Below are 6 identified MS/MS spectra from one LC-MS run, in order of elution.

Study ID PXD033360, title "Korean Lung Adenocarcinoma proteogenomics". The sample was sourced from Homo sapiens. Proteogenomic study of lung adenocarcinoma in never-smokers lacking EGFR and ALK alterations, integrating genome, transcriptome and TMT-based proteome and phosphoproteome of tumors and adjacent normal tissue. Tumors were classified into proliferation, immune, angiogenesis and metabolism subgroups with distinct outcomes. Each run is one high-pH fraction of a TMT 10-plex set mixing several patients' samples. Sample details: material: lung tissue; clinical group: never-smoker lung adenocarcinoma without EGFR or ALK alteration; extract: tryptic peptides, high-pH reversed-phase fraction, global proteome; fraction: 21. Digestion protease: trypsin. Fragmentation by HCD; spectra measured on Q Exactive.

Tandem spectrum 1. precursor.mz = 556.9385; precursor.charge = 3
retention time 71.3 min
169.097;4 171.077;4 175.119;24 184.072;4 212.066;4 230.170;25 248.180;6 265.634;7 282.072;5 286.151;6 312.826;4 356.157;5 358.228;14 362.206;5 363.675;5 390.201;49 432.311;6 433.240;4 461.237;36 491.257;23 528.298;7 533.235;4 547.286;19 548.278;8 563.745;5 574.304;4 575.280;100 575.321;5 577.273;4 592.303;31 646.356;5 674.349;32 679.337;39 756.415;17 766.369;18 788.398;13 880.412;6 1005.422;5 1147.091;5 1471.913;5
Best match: (+229.16)-C(+57.02)ANVNNSSTTSQR as its M+1 isotope
Estimated probability: 0.99
Theoretical neutral mass: 1666.7896 Da
Explained intensity: 76%
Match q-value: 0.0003
Observed mass: 1667.794 Da (M+1 peak)
Annotated peaks:
- 175.119: y1
- 491.257: y4
- 592.303: y5
- 679.337: y6
- 766.369: y7
- 880.412: y8
- 390.201: b1
- 461.237: b2
- 575.280: b3
- 674.349: b4
- 788.398: b5
- 286.151: y2-NH3
- 362.206: a1
- 433.240: a2
- 547.286: a3
- 646.356: a4
- 230.170: whole tag

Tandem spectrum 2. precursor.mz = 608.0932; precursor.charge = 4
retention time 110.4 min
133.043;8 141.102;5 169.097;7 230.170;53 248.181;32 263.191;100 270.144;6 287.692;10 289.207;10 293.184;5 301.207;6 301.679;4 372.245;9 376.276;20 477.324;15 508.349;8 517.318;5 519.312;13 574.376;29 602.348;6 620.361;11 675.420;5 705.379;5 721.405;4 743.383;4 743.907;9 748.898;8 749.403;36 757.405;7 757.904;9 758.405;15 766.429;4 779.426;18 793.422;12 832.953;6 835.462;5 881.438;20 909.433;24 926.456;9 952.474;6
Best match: (+229.16)-TVSPSTIRDGPSSAPATPTK(+229.16) as its M+1 isotope
Estimated probability: 0.90
Theoretical neutral mass: 2427.3375 Da
Explained intensity: 41%
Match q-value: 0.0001
Observed mass: 2428.344 Da (M+1 peak)
Annotated peaks:
- 376.276: y1
- 477.324: y2
- 574.376: y3
- 287.692: y3++
- 675.420: y4
- 757.405: y13++
- 517.318: b3
- 757.904: b13++
- 793.422: b14++
- 705.379: b12-H2O++
- 748.898: b13-H2O++
- 270.144: PAT internal
- 230.170: whole tag
- 749.403: b13-H2O++ iso1
- 758.405: b13++ iso1

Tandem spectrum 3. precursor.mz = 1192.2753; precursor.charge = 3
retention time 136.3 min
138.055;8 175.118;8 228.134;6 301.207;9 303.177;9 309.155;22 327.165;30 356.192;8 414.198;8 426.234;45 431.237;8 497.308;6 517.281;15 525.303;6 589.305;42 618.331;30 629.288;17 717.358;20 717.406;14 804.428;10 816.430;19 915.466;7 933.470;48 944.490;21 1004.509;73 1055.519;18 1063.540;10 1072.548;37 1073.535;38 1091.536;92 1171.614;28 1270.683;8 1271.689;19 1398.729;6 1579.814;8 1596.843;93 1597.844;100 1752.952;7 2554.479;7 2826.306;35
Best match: (+229.16)-ASETVSEASPGSTASQTGVPTQVVQQVQGTQQR as its M+2 isotope
Estimated probability: 0.98
Theoretical neutral mass: 3571.7917 Da
Explained intensity: 90%
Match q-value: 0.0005
Observed mass: 3573.804 Da (M+2 peak)
Annotated peaks:
- 175.118: y1
- 303.177: y2
- 431.237: y3
- 589.305: y5
- 717.358: y6
- 816.430: y7
- 944.490: y8
- 1072.548: y9
- 1171.614: y10
- 1270.683: y11
- 1596.843: y14
- 301.207: b1
- 517.281: b3
- 618.331: b4
- 804.428: b6
- 933.470: b7
- 1004.509: b8
- 1091.536: b9
- 1055.519: y9-NH3
- 1579.814: y14-NH3
- 915.466: b7-H2O
- 1073.535: b9-H2O
- 1063.540: a9
- 228.134: QV internal
- 309.155: PTQ-H2O internal
- 327.165: PTQ internal
- 356.192: VQQ internal
- 414.198: PGSTA internal
- 426.234: VPTQ internal
- 525.303: PTQVV internal
- 1271.689: y11 iso1
- 1597.844: y14 iso1

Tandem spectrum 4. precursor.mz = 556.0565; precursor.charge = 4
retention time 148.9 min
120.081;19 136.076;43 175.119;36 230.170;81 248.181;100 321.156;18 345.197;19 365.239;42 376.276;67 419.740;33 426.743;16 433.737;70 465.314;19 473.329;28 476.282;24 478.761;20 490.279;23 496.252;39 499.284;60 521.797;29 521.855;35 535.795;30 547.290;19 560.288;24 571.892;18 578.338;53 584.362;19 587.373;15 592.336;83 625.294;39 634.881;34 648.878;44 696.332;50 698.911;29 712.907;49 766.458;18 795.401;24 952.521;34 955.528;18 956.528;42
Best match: (+229.16)-ASGDSARPVLLQVAESAYR as its M+2 isotope
Estimated probability: 0.99
Theoretical neutral mass: 2218.1909 Da
Explained intensity: 38%
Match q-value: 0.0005
Observed mass: 2220.197 Da (M+2 peak)
Annotated peaks:
- 175.119: y1
- 496.252: y4
- 625.294: y5
- 696.332: y6
- 795.401: y7
- 560.288: b4
- 535.795: b9++
- 592.336: b10++
- 648.878: b11++
- 712.907: b12++
- 321.156: y2-NH3
- 136.076: imm(Y)
- 230.170: whole tag

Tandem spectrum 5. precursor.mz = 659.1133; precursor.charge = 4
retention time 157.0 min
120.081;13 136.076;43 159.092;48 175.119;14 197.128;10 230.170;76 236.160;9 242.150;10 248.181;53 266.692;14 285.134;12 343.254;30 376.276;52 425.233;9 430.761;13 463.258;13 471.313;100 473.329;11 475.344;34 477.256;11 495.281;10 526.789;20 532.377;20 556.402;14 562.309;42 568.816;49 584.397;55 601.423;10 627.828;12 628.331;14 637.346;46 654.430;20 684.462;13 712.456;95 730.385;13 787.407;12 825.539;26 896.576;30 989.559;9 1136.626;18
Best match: (+229.16)-LQLQLAYNWHFEVNDRK(+229.16) as its M+1 isotope
Estimated probability: 0.95
Theoretical neutral mass: 2631.4327 Da
Explained intensity: 75%
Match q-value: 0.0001
Observed mass: 2632.424 Da (M+1 peak)
Annotated peaks:
- 376.276: y1
- 532.377: y2
- 266.692: y2++
- 430.761: y5++
- 989.559: y6
- 495.281: y6++
- 1136.626: y7
- 568.816: y7++
- 637.346: y8++
- 425.233: y8+++
- 730.385: y9++
- 787.407: y10++
- 343.254: b1
- 471.313: b2
- 584.397: b3
- 712.456: b4
- 825.539: b5
- 896.576: b6
- 556.402: a3
- 684.462: a4
- 242.150: QL internal
- 285.134: HF internal
- 120.081: imm(F)
- 136.076: imm(Y)
- 159.092: imm(W)
- 230.170: whole tag

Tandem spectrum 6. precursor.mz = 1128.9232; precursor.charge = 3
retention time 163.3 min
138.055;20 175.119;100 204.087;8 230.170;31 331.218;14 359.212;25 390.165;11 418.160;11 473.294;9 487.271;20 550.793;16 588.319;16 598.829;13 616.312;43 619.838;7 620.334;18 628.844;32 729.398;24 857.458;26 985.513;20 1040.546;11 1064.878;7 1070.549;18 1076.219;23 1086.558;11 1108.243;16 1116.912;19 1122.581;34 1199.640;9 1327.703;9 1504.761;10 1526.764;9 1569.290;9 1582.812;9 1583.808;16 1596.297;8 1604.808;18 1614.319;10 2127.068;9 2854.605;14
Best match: (+229.16)-EQELQQTLQQEQSVLDQLRGEAEAARR as its M+2 isotope
Estimated probability: 0.99
Theoretical neutral mass: 3381.7440 Da
Explained intensity: 67%
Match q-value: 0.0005
Observed mass: 3383.748 Da (M+2 peak)
Annotated peaks:
- 175.119: y1
- 331.218: y2
- 473.294: y4
- 628.844: y11++
- 359.212: b1
- 487.271: b2
- 616.312: b3
- 729.398: b4
- 857.458: b5
- 985.513: b6
- 1086.558: b7
- 1199.640: b8
- 1327.703: b9
- 2127.068: b16
- 1526.764: b25++
- 1604.808: b26++
- 619.838: y11-H2O++
- 620.334: y11-NH3++
- 1596.297: b26-NH3++
- 588.319: a3
- 1122.581: precursor-NH3+++
- 230.170: whole tag